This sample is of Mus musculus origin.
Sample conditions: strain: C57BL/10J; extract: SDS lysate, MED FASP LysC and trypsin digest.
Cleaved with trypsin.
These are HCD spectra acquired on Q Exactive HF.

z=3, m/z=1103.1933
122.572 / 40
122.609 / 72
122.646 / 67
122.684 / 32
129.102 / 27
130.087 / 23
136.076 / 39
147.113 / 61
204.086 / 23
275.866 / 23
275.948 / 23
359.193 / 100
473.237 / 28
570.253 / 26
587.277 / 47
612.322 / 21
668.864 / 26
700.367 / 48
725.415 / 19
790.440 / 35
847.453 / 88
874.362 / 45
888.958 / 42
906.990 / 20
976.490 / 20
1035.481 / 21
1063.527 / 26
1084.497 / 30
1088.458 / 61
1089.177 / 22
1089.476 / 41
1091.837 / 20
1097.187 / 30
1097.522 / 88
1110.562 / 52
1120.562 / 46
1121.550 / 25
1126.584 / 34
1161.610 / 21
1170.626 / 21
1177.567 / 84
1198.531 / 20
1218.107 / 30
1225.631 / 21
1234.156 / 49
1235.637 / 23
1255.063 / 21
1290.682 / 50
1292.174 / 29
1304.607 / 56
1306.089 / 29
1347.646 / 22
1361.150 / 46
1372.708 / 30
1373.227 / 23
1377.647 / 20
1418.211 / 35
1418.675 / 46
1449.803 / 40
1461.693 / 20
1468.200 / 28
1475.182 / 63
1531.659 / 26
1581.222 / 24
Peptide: WRMNNGDVDLTNDRYSMVGGNLVINNPDK
Match confidence: 90%
Theoretical neutral mass: 3306.5510 Da
Mass error: +2.1 ppm
Species: Mus musculus
Order taken from the database: W1-D7, V8-D9, L10-D13, R14-V18, G19-N21, P27-D28
What each peak is:
| m/z | ion |
|---|---|
| 147.113 | y1 |
| 359.193 | y3 |
| 473.237 | y4 |
| 587.277 | y5 |
| 700.367 | y6 |
| 888.958 | y16^2 |
| 1110.562 | y20^2 |
| 874.362 | b7 |
| 1088.458 | b9 |
| 1531.659 | b13 |
| 1084.497 | b18^2 |
| 1198.531 | b21^2 |
| 1255.063 | b22^2 |
| 1304.607 | b23^2 |
| 1361.150 | b24^2 |
| 1475.182 | b26^2 |
| 1581.222 | b28^2 |
| 129.102 | y1-H2O |
| 130.087 | y1-NH3 |
| 1097.187 | precursor-H2O^3 |
| 1097.522 | precursor-NH3^3 |
| 136.076 | immonium Y |